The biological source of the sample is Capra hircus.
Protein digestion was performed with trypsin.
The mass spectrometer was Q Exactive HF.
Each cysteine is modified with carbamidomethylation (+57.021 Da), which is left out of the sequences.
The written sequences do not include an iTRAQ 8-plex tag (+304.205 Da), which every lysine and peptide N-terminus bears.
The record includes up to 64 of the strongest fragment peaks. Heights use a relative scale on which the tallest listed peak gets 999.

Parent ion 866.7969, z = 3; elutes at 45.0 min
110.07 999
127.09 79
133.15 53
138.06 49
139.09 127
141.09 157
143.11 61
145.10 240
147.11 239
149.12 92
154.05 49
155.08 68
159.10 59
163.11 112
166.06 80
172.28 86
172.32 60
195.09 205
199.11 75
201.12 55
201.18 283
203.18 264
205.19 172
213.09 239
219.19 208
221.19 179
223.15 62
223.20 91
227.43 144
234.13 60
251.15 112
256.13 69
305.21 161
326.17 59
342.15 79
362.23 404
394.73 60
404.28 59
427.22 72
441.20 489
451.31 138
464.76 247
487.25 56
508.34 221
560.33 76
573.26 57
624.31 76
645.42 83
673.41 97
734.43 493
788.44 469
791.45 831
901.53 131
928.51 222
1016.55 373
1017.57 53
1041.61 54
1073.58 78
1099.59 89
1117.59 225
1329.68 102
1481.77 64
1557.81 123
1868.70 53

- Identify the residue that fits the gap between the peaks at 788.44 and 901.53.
  For a gap of 113.09, the match is leucine or isoleucine (L/I), with residue mass 113.08.

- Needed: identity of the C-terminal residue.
  Lysine [K].

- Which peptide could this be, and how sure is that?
  GPTLDIDTPDIDIHGPEGK
Confidence: 99%

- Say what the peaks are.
  Imm-H	110.07
int. HG	195.09
int. PD	213.09
int. IH-CO	223.15
int. IH	251.15
tag ion	305.21
int. PDI	326.17
b1+	362.23
int. PDID	441.20
y1+	451.31
y6++	464.76
y2+	508.34
b3+	560.33
a4+	645.42
b4+	673.41
y4+	734.43
b5+	788.44
y5+	791.45
b6+	901.53
y6+	928.51
b7+	1016.55
y7+	1041.61
b8-H2O+	1099.59
b8+	1117.59
b10+	1329.68
y11+	1481.77
b12+	1557.81

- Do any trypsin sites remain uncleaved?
  The peptide contains none.